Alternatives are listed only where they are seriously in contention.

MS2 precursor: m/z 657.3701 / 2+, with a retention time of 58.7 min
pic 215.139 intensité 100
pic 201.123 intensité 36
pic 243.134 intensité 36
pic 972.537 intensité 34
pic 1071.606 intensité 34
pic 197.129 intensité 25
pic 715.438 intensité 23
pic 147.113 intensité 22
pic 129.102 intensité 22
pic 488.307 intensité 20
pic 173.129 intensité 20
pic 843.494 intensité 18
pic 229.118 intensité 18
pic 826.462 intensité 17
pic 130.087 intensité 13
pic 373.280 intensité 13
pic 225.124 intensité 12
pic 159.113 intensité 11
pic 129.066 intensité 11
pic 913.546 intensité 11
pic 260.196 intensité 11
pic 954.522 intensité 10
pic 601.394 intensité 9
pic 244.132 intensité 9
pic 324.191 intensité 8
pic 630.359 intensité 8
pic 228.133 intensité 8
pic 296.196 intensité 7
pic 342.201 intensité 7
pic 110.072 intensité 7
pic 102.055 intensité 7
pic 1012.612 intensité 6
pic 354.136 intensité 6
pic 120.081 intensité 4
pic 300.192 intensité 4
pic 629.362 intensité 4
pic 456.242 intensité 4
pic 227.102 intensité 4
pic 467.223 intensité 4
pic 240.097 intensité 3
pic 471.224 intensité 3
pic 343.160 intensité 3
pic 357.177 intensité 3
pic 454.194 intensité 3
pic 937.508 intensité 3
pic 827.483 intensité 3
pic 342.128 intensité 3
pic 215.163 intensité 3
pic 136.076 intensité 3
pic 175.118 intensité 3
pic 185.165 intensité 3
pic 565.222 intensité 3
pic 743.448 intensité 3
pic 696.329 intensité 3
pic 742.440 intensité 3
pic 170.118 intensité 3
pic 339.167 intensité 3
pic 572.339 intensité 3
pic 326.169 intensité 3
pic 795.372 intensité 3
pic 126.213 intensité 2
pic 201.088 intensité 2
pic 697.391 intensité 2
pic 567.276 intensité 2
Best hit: EIVEQNLDLLK (prob. 99%)
Modifications: none | Molecular formula: C58H100N14O20 | Calculated mass: 1312.7238 Da | Precursor mass error: +1.4 ppm | Share of listed intensity explained: 71% | Source protein: Lipid droplet-associated hydrolase (sturkopf, Q9W0H3) | Protein's organism: Drosophila melanogaster | Observed mass: 1312.726 Da
Peaks accounted for:
pic 215.139 intensité 100 = a2
pic 201.123 intensité 36 = int. VE-28
pic 243.134 intensité 36 = b2
pic 972.537 intensité 34 = y8
pic 1071.606 intensité 34 = y9
pic 197.129 intensité 25 = none
pic 715.438 intensité 23 = y6
pic 147.113 intensité 22 = y1
pic 129.102 intensité 22 = y1-18
pic 488.307 intensité 20 = y4
pic 173.129 intensité 20 = none
pic 843.494 intensité 18 = y7
pic 229.118 intensité 18 = int. VE
pic 826.462 intensité 17 = y7-17
pic 130.087 intensité 13 = y1-17
pic 373.280 intensité 13 = y3
pic 225.124 intensité 12 = b2-18
pic 159.113 intensité 11 = none
pic 129.066 intensité 11 = none
pic 913.546 intensité 11 = none
pic 260.196 intensité 11 = y2
pic 954.522 intensité 10 = y8-18
pic 601.394 intensité 9 = y5
pic 244.132 intensité 9 = none
pic 324.191 intensité 8 = b3-18
pic 630.359 intensité 8 = none
pic 228.133 intensité 8 = int. NL
pic 296.196 intensité 7 = none
pic 342.201 intensité 7 = b3
pic 110.072 intensité 7 = none
pic 102.055 intensité 7 = a1
pic 1012.612 intensité 6 = none
pic 354.136 intensité 6 = none
pic 120.081 intensité 4 = none
pic 300.192 intensité 4 = none
pic 629.362 intensité 4 = none
pic 456.242 intensité 4 = int. NLDL
pic 227.102 intensité 4 = none
pic 467.223 intensité 4 = none
pic 240.097 intensité 3 = none
pic 471.224 intensité 3 = none
pic 343.160 intensité 3 = int. NLD
pic 357.177 intensité 3 = int. VEQ
pic 454.194 intensité 3 = none
pic 937.508 intensité 3 = none
pic 827.483 intensité 3 = none
pic 342.128 intensité 3 = none
pic 215.163 intensité 3 = none
pic 136.076 intensité 3 = none
pic 175.118 intensité 3 = none
pic 185.165 intensité 3 = none
pic 565.222 intensité 3 = none
pic 743.448 intensité 3 = none
pic 696.329 intensité 3 = b6-17
pic 742.440 intensité 3 = none
pic 170.118 intensité 3 = none
pic 339.167 intensité 3 = int. VEQ-18
pic 572.339 intensité 3 = none
pic 326.169 intensité 3 = none
pic 795.372 intensité 3 = none
pic 126.213 intensité 2 = none
pic 201.088 intensité 2 = none
pic 697.391 intensité 2 = none
pic 567.276 intensité 2 = none

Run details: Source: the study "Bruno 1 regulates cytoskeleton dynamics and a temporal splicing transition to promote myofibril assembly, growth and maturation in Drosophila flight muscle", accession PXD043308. Taxonomy: Drosophila melanogaster. Sample details: material: flight muscle. Enzymatic digestion was performed using trypsin. Spectra from Q Exactive HF, fragmentation method HCD.